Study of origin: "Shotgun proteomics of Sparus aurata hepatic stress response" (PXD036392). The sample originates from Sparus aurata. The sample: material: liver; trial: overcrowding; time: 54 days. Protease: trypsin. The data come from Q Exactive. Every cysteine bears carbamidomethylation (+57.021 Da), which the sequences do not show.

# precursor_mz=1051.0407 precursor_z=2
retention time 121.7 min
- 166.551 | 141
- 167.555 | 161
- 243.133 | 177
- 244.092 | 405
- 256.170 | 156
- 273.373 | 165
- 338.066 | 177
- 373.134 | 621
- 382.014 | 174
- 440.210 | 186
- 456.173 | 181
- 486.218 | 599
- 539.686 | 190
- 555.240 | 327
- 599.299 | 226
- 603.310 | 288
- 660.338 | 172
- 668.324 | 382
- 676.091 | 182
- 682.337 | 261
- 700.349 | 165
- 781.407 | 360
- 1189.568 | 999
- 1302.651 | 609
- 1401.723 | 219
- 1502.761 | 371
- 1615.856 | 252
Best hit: DQELITVIGTEEAVQEAQK
Chance of being right: 90%
Modifications: none; Formula: C89H149N23O35; Calculated monoisotopic mass: 2100.0586 Da; Precursor mass error: +3.9 ppm; Share of listed intensity explained: 68%; Cleavages seen: 8 of 18; Protein: Vigilin (HDLBP, A0A671VJ82); Residues: 774-792
Matched peaks: 243.133: int EL; 244.092: b2; 373.134: b3; 486.218: b4; 599.299: b5; 603.310: y5; 682.337: b6-H2O; 700.349: b6; 781.407: b7-H2O; 1189.568: y11; 1302.651: y12; 1401.723: y13; 1502.761: y14; 1615.856: y15